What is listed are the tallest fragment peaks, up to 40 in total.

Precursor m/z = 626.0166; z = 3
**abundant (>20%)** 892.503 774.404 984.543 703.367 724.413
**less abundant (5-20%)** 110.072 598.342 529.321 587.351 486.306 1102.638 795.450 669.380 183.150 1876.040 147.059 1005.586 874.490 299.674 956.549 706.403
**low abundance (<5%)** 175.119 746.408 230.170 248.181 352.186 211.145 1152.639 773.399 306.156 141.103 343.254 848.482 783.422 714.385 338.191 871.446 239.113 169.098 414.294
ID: (tmt)-IADC(pam)APLPAHTPTLR
P(correct): 0.99
Precursor error: +2.1 ppm | Explained intensity: 87% | Bonds covered: 12 of 14 | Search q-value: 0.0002 | Species: Mus musculus | Observed mass: 1875.028 Da
Interpreted peaks: [(110.072, "Imm-H"), (141.103, "internal AP-CO"), (169.098, "internal AP"), (175.119, "y1"), (183.150, "internal PL-CO"), (211.145, "internal PL"), (230.170, "whole tag"), (239.113, "internal HT"), (306.156, "internal PAH"), (343.254, "b1"), (414.294, "b2"), (486.306, "y4"), (529.321, "b3"), (587.351, "y5"), (703.367, "b4"), (706.403, "y6-H2O"), (724.413, "y6"), (746.408, "a5"), (774.404, "b5"), (795.450, "y7"), (871.446, "b6"), (874.490, "y8-H2O"), (892.503, "y8"), (956.549, "a7"), (984.543, "b7"), (1005.586, "y9"), (1102.638, "y10"), (1152.639, "b9"), (1876.040, "prec")]

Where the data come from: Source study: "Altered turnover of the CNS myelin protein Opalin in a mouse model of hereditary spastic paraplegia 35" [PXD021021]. Organism of origin: Mus musculus. Experimental condition: material: brain myelin; mixed conditions: wild type and FA2H knockout at 6, 13 and 17 months. Proteins were cut into peptides with trypsin. Run on LTQ Orbitrap Velos. Charge deconvolution was applied to those fragments whose charge was readable.